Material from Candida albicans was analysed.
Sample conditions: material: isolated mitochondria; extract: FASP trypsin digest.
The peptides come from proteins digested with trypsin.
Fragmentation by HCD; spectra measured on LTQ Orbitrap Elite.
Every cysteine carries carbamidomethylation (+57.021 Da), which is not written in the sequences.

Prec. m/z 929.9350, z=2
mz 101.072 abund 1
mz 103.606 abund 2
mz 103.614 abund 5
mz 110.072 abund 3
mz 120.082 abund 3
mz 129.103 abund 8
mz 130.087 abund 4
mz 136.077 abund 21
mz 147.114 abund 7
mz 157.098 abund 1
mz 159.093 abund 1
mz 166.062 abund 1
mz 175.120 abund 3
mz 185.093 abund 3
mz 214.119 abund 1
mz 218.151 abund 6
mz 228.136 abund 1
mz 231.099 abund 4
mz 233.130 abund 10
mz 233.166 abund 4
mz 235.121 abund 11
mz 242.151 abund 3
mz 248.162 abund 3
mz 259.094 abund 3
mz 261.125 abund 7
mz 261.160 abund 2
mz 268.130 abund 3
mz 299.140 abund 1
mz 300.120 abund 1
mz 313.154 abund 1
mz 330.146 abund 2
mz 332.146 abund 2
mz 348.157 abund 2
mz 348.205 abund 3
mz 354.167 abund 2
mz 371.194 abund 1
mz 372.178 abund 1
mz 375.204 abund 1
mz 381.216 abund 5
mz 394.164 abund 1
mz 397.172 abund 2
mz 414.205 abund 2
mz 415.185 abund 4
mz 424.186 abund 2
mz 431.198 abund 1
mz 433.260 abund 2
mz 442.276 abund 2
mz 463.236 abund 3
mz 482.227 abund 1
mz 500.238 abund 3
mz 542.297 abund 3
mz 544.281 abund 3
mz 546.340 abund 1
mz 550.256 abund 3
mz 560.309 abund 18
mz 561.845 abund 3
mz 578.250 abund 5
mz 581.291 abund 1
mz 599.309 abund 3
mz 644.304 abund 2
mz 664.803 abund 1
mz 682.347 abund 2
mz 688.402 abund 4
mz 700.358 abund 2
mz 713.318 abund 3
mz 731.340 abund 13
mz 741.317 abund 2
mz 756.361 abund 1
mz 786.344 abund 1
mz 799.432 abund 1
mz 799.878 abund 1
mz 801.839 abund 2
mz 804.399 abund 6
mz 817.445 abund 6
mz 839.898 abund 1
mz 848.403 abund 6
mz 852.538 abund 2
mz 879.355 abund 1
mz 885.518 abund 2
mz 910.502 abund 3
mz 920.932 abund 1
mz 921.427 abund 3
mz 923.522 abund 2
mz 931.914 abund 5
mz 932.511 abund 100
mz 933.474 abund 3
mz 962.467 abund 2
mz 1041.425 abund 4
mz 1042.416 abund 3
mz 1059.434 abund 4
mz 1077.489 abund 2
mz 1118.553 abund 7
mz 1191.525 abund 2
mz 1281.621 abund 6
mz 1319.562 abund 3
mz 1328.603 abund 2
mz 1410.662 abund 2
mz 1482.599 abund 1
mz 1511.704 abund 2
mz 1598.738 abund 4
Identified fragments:
m/z 147.114: y1 +K
m/z 248.162: y2 +T
m/z 560.309: y5 +PSQ
m/z 688.402: y6 +K
m/z 817.445: y7 +E
m/z 1118.553: y9 +WD
m/z 1281.621: y10 +Y
m/z 1410.662: y11 +E
m/z 1511.704: y12 +T
m/z 756.361: y12^2
m/z 1598.738: y13 +S
m/z 799.878: y13^2
m/z 848.403: y14^2 +P
m/z 261.125: b2 +YP
m/z 348.157: b3 +S
m/z 578.250: b5 +TE
m/z 741.317: b6 +Y
m/z 1042.416: b8 +WD
m/z 129.103: y1-H2O
m/z 130.087: y1-NH3
m/z 542.297: y5-H2O
m/z 799.432: y7-H2O
m/z 330.146: b3-H2O
m/z 431.198: b4-H2O
m/z 233.130: a2
m/z 550.256: a5
m/z 713.318: a6
m/z 920.932: prec-H2O^2
m/z 921.427: prec-NH3^2
m/z 313.154: internal PSQ
m/z 394.164: internal TEY
m/z 415.185: internal PSTE
m/z 101.072: imm(Q)
m/z 136.077: imm(Y)
m/z 159.093: imm(W)
Best candidate: YPSTEYWDEKPSQTK
Confidence: 0.99
Modifications: none
Chemical formula: C84H119N19O29
Error: +7.2 ppm
Matched intensity: 36%
Backbone bonds with an ion: 11 of 14
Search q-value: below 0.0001
Taxon: Candida albicans
Measured neutral mass: 1857.855 Da
Residues whose order the peaks leave open: W7-D8, P11-Q13